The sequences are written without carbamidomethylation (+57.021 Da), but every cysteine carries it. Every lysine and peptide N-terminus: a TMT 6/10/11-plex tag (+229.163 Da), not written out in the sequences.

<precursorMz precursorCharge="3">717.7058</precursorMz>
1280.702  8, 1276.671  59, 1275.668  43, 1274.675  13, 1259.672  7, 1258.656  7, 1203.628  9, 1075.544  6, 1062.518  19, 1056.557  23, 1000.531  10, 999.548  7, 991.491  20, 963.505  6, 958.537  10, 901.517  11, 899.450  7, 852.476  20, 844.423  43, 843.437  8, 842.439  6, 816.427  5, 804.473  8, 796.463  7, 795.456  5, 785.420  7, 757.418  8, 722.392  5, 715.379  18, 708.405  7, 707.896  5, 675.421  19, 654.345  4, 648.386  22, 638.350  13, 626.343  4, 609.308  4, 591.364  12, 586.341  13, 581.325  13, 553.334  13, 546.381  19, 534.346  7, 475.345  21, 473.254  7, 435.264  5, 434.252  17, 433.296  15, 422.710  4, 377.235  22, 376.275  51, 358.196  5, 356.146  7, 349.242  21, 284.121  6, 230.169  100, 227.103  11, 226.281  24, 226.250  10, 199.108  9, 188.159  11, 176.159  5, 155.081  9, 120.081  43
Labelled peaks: 376.275 = y1+; 475.345 = y2+; 546.381 = y3+; 675.421 = y4+; 804.473 = y5+; 901.517 = y6+; 958.537 = y7+; 654.345 = y10++; 473.254 = b2+; 586.341 = b3+; 715.379 = b4+; 844.423 = b5+; 991.491 = b6+; 1062.518 = b7+; 816.427 = a5+; 284.121 = internal GPE; 356.146 = internal PEE; 120.081 = imm F; 230.169 = intact tag
Best hit: ENIEEFAMGPEEAVK (very strong, 99%)
Mods: only the fixed ones
Elemental formula: C89[13C]8H153N19[15N]2O31S
Monoisotopic mass: 2150.0971 Da
Precursor error: -0.7 ppm
Matched intensity: 44%
Cleavages seen: 13 of 14
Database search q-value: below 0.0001
Protein match: Armadillo repeat-containing protein 6 (ARMC6, Q6NXE6)
Protein positions: 42-56
Observed mass: 2150.096 Da
Residues whose order the peaks leave open: E1-N2

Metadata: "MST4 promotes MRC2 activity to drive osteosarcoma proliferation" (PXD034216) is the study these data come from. This sample is of Homo sapiens origin. Sample details: strain: SaOS-2; material: osteosarcoma cells; tmt mix: MST4 overexpression and empty vector control, three replicates each. Digestion enzyme: trypsin. Acquired on Orbitrap Fusion with HCD.